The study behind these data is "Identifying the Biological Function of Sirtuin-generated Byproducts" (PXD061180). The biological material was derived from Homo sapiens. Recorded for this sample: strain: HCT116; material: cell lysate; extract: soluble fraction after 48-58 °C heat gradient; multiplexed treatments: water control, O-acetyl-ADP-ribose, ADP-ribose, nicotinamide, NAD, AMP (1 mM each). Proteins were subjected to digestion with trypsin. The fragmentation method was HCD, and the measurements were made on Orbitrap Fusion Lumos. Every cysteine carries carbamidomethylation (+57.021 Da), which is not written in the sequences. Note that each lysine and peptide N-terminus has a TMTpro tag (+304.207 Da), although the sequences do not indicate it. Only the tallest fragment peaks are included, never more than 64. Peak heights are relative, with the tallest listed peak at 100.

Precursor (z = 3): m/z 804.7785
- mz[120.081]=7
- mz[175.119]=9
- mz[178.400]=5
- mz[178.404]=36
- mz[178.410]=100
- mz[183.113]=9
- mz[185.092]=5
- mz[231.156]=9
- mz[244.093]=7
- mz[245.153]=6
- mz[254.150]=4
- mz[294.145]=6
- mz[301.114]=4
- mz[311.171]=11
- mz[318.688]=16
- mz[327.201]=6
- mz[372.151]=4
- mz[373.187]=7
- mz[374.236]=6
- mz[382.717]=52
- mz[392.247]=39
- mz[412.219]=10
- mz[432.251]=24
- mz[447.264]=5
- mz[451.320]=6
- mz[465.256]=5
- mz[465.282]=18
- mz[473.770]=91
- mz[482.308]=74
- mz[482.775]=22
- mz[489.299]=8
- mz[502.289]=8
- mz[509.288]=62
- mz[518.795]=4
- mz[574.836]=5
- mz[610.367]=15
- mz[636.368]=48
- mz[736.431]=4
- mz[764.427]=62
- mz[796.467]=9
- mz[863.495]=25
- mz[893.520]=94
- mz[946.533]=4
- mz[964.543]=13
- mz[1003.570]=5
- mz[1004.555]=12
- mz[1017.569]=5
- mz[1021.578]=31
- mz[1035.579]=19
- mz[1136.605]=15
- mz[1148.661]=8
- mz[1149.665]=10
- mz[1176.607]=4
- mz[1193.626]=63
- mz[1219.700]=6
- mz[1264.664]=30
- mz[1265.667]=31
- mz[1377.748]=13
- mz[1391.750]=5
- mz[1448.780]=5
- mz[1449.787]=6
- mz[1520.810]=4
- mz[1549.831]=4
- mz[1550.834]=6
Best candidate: SPFQVTALAGDQPSVQPPLR 0.99
Modified residues: only the fixed ones; Calculated mass: 2411.3133 Da; Precursor error: +0.1 ppm; Intensity explained: 61%; Bond coverage: 16 of 19; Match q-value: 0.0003; Species: Homo sapiens; Stretches of unproven order: S14-V15, P17-L19
Annotated peaks:
- 893.520: y8
- 482.308: y4
- 1193.626: y11
- 764.427: b4
- 636.368: b3
- 392.247: b1
- 1265.667: y12 M+1
- 1021.578: y9
- 1264.664: y12
- 863.495: b5
- 1035.579: b7
- 465.282: y4-NH3
- 610.367: y5
- 1136.605: y10
- 964.543: b6
- 1377.748: y13
- 1004.555: y9-NH3
- 412.219: int(QPSV)
- 1149.665: b8 M+1
- 796.467: y7
- 175.119: y1
- 1148.661: b8
- 502.289: y9-H2O^2
- 489.299: b2
- 373.187: int(PFQ)
- 120.081: imm(F)
- 244.093: int(DQ)
- 1219.700: b9
- 1550.834: y15 M+1
- 1449.787: y14 M+1
- 185.092: int(PS)
- 1017.569: b7-H2O
- 1448.780: y14
- 1391.750: b11
- 447.264: y8^2
- 1003.570: y9-H2O
- 301.114: int(GDQ)
- 736.431: a4
- 946.533: b6-H2O
- 1549.831: y15
- 1176.607: y11-NH3
- 372.151: int(AGDQ)